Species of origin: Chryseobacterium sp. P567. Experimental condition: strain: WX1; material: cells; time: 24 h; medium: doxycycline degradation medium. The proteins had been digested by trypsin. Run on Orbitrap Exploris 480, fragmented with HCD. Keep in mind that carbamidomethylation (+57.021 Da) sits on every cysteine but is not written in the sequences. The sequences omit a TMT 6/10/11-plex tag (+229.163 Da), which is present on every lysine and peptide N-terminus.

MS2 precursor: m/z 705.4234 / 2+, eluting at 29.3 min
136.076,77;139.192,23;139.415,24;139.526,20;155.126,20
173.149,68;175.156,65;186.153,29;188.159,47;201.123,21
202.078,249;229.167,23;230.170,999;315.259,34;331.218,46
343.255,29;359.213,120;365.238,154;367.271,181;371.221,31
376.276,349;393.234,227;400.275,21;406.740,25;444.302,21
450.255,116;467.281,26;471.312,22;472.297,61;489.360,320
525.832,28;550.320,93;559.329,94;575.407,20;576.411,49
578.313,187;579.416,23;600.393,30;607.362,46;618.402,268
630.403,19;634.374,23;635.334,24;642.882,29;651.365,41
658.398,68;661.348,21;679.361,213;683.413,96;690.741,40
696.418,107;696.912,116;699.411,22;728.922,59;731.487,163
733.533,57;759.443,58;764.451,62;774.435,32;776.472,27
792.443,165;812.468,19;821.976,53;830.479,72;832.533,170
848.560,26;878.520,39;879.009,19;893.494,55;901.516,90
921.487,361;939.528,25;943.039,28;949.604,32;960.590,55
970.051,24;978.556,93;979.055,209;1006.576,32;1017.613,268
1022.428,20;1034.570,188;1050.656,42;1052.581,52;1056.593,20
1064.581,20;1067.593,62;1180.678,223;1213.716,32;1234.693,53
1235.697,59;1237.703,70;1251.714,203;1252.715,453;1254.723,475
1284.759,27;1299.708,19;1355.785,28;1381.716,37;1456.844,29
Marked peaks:
- y1+ +K, 376.276
- y2+ +L, 489.360
- y3+ +E, 618.402
- y4+ +I, 731.487
- y5+ +T, 832.533
- y6+ +Q, 960.590
- y7+ +G, 1017.613
- b1+ +Y, 393.234
- b2+ +G, 450.255
- b3+ +Q, 578.313
- b4+ +T, 679.361
- b5+ +I, 792.443
- b6+ +E, 921.487
- b7+ +L, 1034.570
- y3-H2O+, 600.393
- b4-H2O+, 661.348
- b5-H2O+, 774.435
- a1+, 365.238
- a3+, 550.320
- a4+, 651.365
- a5+, 764.451
- a6+, 893.494
- a7+, 1006.576
- prec-H2O++, 696.418
- prec-NH3++, 696.912
- Y immonium, 136.076
- tag ion, 230.170
Peptide: YGQTIELK - 90% or YGQTLELK - 10%
Modified residues: only the fixed ones
Molecular formula: C59[13C]8H110N12[15N]2O18
Monoisotopic mass: 1408.8332 Da
Bonds covered: 7 of 7
Observed mass: 1408.832 Da
Order taken from the database: none